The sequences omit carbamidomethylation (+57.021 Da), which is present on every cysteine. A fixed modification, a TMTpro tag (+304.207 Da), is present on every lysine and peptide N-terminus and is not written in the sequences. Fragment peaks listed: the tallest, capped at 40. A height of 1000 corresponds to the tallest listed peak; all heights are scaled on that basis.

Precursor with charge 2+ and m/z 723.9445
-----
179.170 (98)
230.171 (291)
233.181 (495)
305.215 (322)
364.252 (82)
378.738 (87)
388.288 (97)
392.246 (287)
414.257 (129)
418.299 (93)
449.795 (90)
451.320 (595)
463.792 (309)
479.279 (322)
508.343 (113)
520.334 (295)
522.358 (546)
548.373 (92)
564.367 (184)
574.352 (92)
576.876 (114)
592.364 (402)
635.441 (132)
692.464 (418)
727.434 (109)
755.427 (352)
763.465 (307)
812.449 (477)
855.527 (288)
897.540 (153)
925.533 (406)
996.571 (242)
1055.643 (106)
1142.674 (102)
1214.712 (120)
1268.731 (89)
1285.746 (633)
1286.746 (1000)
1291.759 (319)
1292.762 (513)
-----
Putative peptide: SSLYGIAK
Certainty: 0.99
Also possible: none close
Mods: only the fixed ones
Mass error: +0.4 ppm
Matched intensity: 51%
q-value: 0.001
Protein match: DENN domain-containing protein 4C (DENND4C, Q5VZ89)
Protein positions: 1183-1190
Taxon: Homo sapiens
Explained peaks:
-----
179.170 (98) <none>
230.171 (291) <none>
233.181 (495) <none>
305.215 (322) <cleaved tag>
364.252 (82) <a1>
378.738 (87) <none>
388.288 (97) <none>
392.246 (287) <b1>
414.257 (129) <none>
418.299 (93) <none>
449.795 (90) <none>
451.320 (595) <y1>
463.792 (309) <none>
479.279 (322) <b2>
508.343 (113) <none>
520.334 (295) <none>
522.358 (546) <y2>
548.373 (92) <none>
564.367 (184) <a3>
574.352 (92) <b3-H2O>
576.876 (114) <none>
592.364 (402) <b3>
635.441 (132) <y3>
692.464 (418) <y4>
727.434 (109) <a4>
755.427 (352) <b4>
763.465 (307) <none>
812.449 (477) <b5>
855.527 (288) <y5>
897.540 (153) <a6>
925.533 (406) <b6>
996.571 (242) <b7>
1055.643 (106) <y7>
1142.674 (102) <none>
1214.712 (120) <none>
1268.731 (89) <none>
1285.746 (633) <none>
1286.746 (1000) <none>
1291.759 (319) <none>
1292.762 (513) <none>
-----

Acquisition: The sample was prepared from Homo sapiens. Experimental condition: material: cells; health: childhood B cell precursor acute lymphoblastic leukemia; extract: soluble protein after heat treatment; fraction: 56. The protein sample was treated with trypsin for digestion. Acquisition: HCD on Q Exactive HF.